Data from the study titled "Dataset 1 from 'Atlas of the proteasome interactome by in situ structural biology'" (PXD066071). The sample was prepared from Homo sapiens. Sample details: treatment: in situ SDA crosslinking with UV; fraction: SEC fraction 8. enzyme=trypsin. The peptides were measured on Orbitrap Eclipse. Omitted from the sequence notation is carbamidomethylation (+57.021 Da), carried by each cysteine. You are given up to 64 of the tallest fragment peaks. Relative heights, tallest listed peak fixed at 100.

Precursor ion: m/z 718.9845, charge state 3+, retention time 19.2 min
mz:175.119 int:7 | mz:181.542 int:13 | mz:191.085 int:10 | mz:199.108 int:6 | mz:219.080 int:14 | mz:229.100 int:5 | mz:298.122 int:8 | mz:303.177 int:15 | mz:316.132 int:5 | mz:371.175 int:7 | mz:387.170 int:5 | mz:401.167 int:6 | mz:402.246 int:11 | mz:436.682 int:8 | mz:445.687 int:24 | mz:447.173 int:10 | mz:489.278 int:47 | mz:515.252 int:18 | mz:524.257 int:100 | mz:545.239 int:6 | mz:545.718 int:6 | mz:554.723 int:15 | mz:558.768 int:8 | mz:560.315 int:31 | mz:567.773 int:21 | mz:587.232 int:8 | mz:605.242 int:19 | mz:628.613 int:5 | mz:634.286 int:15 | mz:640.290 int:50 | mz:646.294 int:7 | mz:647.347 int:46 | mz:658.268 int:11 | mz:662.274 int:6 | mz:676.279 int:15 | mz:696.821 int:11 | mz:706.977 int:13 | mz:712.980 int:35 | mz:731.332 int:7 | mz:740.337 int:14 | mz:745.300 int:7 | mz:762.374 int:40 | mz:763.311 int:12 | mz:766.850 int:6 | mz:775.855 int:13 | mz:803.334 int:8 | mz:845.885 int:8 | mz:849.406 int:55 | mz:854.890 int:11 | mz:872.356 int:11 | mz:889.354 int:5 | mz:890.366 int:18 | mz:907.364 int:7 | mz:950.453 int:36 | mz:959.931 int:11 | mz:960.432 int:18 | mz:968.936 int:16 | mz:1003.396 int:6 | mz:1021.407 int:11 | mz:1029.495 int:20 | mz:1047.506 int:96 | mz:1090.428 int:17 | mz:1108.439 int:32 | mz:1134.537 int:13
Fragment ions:
ion	m/z
y1	175.12
a2	191.09
internal-PT	199.11
b2	219.08
internal-PM	229.10
b3-H2O	298.12
y2	303.18
b3	316.13
internal-PMGT	387.17
internal-PTSD	401.17
y3	402.25
b4	447.17
y4	489.28
y10-H2O^2	515.25
y10^2	524.26
internal-PMGTAS	545.24
y11-H2O^2	558.77
y5	560.32
y11^2	567.77
b6-H2O	587.23
b6	605.24
y20^3	646.29
y6	647.35
b7-H2O	658.27
b7	676.28
y14^2	696.82
precursor-H2O^3	712.98
y15-H2O^2	731.33
y15^2	740.34
b8-H2O	745.30
y7	762.37
b8	763.31
y16-H2O^2	766.85
y16^2	775.86
y18-H2O^2	845.89
y8	849.41
y18^2	854.89
b10-H2O	889.35
b10	907.36
y9	950.45
y20-H2O^2	959.93
y20-H2O^2 13C	960.43
y20^2	968.94
b11-H2O	1003.40
b11	1021.41
y10-H2O	1029.50
y10	1047.51
b12-H2O	1090.43
b12	1108.44
y11	1134.54
Candidates, best first: {"MSPMGTASGSNSPTSDSASVQR": "99%"}
Elemental formula: C83H139N27O36S2
Theoretical neutral mass: 2153.9317 Da
Mass error: -0.0 ppm
Intensity explained: 83%
Bond coverage: 18 of 21
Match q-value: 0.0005
Measured neutral mass: 2153.932 Da
Residues the ladder does not order: M1-S2, G5-T6, G9-S10